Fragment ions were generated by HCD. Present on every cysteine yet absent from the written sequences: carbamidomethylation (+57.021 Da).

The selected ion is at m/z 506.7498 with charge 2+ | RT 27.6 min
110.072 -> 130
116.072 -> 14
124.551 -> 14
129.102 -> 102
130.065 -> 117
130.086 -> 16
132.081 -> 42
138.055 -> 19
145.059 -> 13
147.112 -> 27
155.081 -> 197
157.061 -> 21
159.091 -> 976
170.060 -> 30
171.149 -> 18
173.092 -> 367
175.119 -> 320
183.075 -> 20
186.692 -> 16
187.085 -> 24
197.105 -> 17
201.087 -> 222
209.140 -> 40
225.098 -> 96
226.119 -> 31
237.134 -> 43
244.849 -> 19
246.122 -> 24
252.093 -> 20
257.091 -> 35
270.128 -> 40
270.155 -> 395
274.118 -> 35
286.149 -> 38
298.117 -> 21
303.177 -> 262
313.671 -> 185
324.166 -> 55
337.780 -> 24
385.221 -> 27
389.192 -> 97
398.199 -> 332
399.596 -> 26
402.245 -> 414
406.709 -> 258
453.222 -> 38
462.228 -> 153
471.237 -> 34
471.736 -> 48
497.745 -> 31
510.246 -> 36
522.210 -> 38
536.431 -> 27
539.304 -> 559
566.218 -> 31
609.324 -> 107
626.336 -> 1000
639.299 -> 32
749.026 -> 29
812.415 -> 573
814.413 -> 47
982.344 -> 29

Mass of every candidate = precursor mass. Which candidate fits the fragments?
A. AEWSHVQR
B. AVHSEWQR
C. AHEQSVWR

A. b and y ions matched in the spectrum: 11 for A, 3 for B and 2 for C.

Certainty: 99%
Annotated peaks: 110.072 (Imm-H); 159.091 (Imm-W); 173.092 (a2); 175.119 (y1); 183.075 (b2-18); 201.087 (b2); 209.140 (int(HV-28)); 225.098 (int(SH)); 237.134 (int(HV)); 246.122 (int(WS-28)); 270.155 (y4(2+)); 274.118 (int(WS)); 286.149 (y2-17); 303.177 (y2); 313.671 (y5(2+)); 324.166 (int(SHV)); 385.221 (y3-17); 398.199 (y6-17(2+)); 402.245 (y3); 406.709 (y6(2+)); 462.228 (y7-18(2+)); 471.237 (y7(2+)); 497.745 (parent-18(2+)); 510.246 (int(WSHV)); 539.304 (y4); 626.336 (y5); 812.415 (y6)